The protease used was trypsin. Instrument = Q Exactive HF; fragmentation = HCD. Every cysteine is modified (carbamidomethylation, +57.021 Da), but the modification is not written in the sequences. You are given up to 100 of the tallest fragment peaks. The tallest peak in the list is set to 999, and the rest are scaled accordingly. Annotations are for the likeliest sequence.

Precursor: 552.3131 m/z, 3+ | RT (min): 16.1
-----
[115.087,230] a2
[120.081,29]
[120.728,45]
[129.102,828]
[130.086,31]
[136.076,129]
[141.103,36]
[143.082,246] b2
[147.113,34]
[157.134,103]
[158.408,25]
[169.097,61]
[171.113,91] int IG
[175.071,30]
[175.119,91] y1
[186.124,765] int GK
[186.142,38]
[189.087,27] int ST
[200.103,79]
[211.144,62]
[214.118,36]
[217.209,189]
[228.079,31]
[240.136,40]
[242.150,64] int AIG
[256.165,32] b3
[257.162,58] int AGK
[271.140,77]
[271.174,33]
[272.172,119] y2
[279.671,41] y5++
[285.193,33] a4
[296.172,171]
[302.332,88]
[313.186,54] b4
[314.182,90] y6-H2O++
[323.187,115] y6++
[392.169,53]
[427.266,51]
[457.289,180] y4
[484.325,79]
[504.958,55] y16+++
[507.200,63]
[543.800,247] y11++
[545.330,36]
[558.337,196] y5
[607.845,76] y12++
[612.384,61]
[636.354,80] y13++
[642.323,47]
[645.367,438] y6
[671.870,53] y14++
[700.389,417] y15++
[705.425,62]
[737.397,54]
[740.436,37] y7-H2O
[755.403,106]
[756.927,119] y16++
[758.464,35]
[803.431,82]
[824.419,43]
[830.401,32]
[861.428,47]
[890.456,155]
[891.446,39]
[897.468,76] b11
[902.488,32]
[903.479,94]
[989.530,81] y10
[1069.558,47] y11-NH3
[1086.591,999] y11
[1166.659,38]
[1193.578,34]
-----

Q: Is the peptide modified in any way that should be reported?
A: No.

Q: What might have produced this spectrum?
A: AAIGAGKPSGSISTGKPR
Confidence in the match: 0.99